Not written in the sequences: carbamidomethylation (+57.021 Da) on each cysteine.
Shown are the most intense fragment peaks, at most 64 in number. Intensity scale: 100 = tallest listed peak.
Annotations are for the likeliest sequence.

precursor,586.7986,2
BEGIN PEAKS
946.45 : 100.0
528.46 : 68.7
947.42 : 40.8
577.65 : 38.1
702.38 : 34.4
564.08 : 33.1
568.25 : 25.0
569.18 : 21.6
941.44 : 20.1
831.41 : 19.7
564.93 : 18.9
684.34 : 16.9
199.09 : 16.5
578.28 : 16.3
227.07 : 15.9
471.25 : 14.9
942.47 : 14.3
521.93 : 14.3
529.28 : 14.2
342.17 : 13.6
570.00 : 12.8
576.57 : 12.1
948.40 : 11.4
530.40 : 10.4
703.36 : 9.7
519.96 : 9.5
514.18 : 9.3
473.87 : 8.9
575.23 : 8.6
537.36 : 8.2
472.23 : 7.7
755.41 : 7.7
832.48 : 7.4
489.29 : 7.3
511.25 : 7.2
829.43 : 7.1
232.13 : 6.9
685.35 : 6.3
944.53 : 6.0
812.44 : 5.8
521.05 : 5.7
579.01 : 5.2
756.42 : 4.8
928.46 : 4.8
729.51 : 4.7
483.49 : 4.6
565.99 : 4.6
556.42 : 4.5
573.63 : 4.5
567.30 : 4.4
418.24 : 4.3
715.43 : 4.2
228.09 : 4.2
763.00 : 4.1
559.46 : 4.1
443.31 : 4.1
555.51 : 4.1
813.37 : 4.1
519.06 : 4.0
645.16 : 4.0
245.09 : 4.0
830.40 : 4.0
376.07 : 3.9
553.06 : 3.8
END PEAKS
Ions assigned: 232.13 -> y2, 418.24 -> y4, 489.29 -> y5, 702.38 -> y7, 831.41 -> y8, 946.45 -> y9, 473.87 -> y9++, 227.07 -> b2, 342.17 -> b3, 471.25 -> b4, 684.34 -> b6, 755.41 -> b7, 812.44 -> b8, 941.44 -> b9, 928.46 -> y9-H2O, 199.09 -> a2, 443.31 -> a4, 528.46 -> b10++ or b5, 577.65 -> precursor-H2O++, 703.36 -> y7 isotope, 756.42 -> b7 isotope, 832.48 -> y8 isotope, 942.47 -> b9 isotope, 947.42 -> y9 isotope
Best candidate: LLDEGRAGENV 0.99
PTMs: none; Precursor error: -0.6 ppm; Explained intensity: 58%; Bonds covered: 7 of 10; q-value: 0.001; Specificity: one end was not made by the enzyme; Order not fixed by the main ion series: G5-R6, N10-V11

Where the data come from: Proteins were proteolysed with trypsin. Instrument: LTQ Orbitrap Elite, CID. Low-resolution MS/MS; allow 0.5 m/z on fragment masses.